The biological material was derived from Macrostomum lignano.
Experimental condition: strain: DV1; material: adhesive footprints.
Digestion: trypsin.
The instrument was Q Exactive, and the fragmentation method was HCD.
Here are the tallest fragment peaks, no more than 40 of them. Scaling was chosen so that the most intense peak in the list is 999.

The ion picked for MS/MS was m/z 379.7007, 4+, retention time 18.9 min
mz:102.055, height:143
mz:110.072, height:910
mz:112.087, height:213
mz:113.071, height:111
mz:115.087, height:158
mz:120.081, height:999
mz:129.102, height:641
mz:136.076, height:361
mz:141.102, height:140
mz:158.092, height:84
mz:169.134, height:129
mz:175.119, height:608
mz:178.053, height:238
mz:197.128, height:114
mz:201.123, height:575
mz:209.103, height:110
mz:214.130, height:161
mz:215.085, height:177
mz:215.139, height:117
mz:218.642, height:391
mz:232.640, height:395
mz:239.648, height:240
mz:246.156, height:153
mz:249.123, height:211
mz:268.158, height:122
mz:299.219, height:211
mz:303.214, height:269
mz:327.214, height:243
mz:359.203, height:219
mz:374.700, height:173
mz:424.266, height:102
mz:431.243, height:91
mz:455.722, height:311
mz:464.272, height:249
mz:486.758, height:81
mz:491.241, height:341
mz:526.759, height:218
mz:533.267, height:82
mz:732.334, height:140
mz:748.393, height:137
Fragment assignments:
175.119 → y1
239.648 → y3(2+)
455.722 → y7(2+)
491.241 → y8(2+)
526.759 → y9(2+)
214.130 → b1
327.214 → b2
464.272 → b3
232.640 → b3(2+)
268.158 → b4(2+)
158.092 → y1-NH3
299.219 → a2
209.103 → internal HA
102.055 → E immonium
110.072 → H immonium
112.087 → R-NH3 immonium
120.081 → F immonium
Best candidate: [+57.0215]-RIHAASSEEFRR (leaning, 70%); else RIH[+57.0215]AASSEEFRR (doubtful, 10%); else other (doubtful, 20%)
Measured neutral mass: 1514.774 Da